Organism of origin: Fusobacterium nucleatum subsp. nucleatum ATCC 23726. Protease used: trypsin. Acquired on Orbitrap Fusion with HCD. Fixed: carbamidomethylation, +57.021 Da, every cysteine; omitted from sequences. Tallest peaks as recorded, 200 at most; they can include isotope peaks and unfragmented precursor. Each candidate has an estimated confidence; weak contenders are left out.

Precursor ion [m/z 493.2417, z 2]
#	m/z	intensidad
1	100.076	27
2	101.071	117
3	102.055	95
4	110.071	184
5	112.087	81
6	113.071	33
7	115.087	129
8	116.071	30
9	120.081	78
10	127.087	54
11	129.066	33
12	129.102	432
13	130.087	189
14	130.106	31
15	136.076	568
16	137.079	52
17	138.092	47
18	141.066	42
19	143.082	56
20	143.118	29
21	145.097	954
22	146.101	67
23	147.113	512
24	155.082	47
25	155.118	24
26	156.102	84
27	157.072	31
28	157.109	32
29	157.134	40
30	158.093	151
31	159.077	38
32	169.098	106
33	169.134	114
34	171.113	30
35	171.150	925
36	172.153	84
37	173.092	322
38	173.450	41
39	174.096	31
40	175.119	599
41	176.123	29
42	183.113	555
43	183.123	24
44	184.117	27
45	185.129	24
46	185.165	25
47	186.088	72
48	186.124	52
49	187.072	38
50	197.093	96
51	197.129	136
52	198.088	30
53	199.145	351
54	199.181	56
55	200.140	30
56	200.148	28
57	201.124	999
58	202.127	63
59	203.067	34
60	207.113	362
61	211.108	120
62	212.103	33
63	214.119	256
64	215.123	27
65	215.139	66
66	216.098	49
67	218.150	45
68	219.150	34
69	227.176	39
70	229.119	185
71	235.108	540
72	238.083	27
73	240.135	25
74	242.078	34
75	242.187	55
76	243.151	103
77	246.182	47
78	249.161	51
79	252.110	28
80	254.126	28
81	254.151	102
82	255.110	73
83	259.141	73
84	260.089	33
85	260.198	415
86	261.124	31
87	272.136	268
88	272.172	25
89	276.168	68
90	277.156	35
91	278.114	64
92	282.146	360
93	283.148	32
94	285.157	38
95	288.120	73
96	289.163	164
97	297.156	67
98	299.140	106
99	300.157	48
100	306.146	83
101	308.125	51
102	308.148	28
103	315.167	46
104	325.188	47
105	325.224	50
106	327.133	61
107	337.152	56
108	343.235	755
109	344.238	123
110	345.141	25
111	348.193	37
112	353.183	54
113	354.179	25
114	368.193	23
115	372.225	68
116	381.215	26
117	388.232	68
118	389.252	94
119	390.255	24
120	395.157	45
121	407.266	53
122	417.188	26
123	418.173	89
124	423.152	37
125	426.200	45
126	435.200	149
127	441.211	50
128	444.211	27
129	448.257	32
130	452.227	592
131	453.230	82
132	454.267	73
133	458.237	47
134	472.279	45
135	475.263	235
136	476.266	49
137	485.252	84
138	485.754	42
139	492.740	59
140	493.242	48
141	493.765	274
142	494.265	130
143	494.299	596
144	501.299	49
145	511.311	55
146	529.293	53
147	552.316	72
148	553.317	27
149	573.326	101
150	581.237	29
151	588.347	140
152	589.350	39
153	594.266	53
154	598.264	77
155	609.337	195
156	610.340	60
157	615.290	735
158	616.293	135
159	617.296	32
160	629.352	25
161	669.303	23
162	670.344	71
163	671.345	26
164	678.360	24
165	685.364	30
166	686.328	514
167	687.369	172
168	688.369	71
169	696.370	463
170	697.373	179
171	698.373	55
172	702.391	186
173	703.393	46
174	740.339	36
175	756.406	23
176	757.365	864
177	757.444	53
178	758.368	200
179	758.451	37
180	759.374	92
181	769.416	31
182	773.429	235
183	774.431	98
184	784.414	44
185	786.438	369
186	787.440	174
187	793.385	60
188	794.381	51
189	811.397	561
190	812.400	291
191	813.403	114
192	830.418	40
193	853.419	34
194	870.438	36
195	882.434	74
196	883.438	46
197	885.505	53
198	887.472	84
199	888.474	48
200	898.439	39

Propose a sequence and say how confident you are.
EVAAYYNR - 0.99

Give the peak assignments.
a2 at 201.12 | y6 at 757.37 | y4 at 615.29 | y1 at 175.12 | y3 at 452.23 | imm(Y) at 136.08 | y5 at 686.33 | b3-H2O at 282.15 | y2-NH3 at 272.14 | y6 isotope at 758.37 | b2 at 229.12 | y2 at 289.16 | y1-NH3 at 158.09 | y3-NH3 at 435.20 | y4 isotope at 616.29 | b2-H2O at 211.11 | a1 at 102.06 | y6 2nd isotope at 759.37 | int(AAY) at 306.15 | y3 isotope at 453.23 | imm(R-NH3) at 112.09 | y4-NH3 at 598.26 | a2 isotope at 202.13 | b4-H2O at 353.18 | imm(Y) isotope at 137.08 | precursor++ at 493.24 | b3 at 300.16 | y6-NH3 at 740.34 | b3-H2O isotope at 283.15 | y4 2nd isotope at 617.30 | y1-H2O at 157.11 | y1 isotope at 176.12 | y4++ at 308.15 | y5-NH3 at 669.30
Likely interfering peptide: TADSGYLTR (2+), giving b2 at 173.09 | y2 at 276.17 | b3 at 288.12 | y3 at 389.25 | y4 at 552.32 | y5 at 609.34 | y6 at 696.37 | y7 at 811.40 | y8 at 882.43